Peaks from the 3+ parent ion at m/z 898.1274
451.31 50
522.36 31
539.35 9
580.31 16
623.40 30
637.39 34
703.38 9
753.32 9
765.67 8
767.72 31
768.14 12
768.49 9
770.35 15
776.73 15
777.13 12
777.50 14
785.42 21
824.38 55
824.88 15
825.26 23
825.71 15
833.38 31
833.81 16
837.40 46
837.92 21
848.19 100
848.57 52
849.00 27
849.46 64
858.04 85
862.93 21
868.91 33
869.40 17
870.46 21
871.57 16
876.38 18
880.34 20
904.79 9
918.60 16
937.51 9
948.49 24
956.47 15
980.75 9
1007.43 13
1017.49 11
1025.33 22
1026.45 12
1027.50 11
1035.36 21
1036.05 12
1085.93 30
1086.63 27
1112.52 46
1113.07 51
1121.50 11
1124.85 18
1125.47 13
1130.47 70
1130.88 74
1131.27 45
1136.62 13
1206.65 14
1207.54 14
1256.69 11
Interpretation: [TMTpro]-DC[Carbamidomethyl]TNVIEADTEIAADFTAK[TMTpro] (0.90)
Modified residues: a TMTpro tag on the N-terminus, carbamidomethylation on C2 and a TMTpro tag on K19
Formula: C103[13C]14H188N24[15N]4O41S
Monoisotopic mass: 2691.3559 Da
Matched intensity: 27%
Backbone bonds with an ion: 12 of 18
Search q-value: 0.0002
Protein match: Nickel uptake regulation protein NUR / Ferric uptake regulation protein FUR (KY5_3784c, A0A291QAY9)
Protein's organism: Streptomyces formicae
Stretches of unproven order: D1-C2, T3-I6, D9-E11
Fragment annotation:
451.31 50 y1
522.36 31 y2
539.35 9 ?
580.31 16 b2
623.40 30 y3
637.39 34 ?
703.38 9 ?
753.32 9 ?
765.67 8 ?
767.72 31 ?
768.14 12 ?
768.49 9 ?
770.35 15 y4
776.73 15 ?
777.13 12 b11 2+
777.50 14 ?
785.42 21 ?
824.38 55 b12-H2O 2+
824.88 15 ?
825.26 23 ?
825.71 15 ?
833.38 31 b12 2+
833.81 16 ?
837.40 46 ?
837.92 21 ?
848.19 100 ?
848.57 52 ?
849.00 27 ?
849.46 64 ?
858.04 85 ?
862.93 21 ?
868.91 33 b13 2+
869.40 17 ?
870.46 21 ?
871.57 16 ?
876.38 18 b5-H2O
880.34 20 ?
904.79 9 b14 2+
918.60 16 ?
937.51 9 ?
948.49 24 ?
956.47 15 y6
980.75 9 ?
1007.43 13 b6
1017.49 11 ?
1025.33 22 ?
1026.45 12 ?
1027.50 11 ?
1035.36 21 ?
1036.05 12 ?
1085.93 30 b17 2+
1086.63 27 ?
1112.52 46 b18-H2O 2+
1113.07 51 ?
1121.50 11 b18 2+
1124.85 18 ?
1125.47 13 ?
1130.47 70 ?
1130.88 74 ?
1131.27 45 ?
1136.62 13 b7
1206.65 14 ?
1207.54 14 b8
1256.69 11 ?

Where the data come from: The sample analysed here came from Streptomyces formicae. Conditions of this sample: material: whole-cell biomass; medium: SFM agar; time: 5 days growth. The enzyme used for digestion was trypsin. Tandem mass spectra were obtained on Orbitrap Eclipse by means of CID fragmentation. Fragment masses are of low resolution, good to about 0.5 m/z.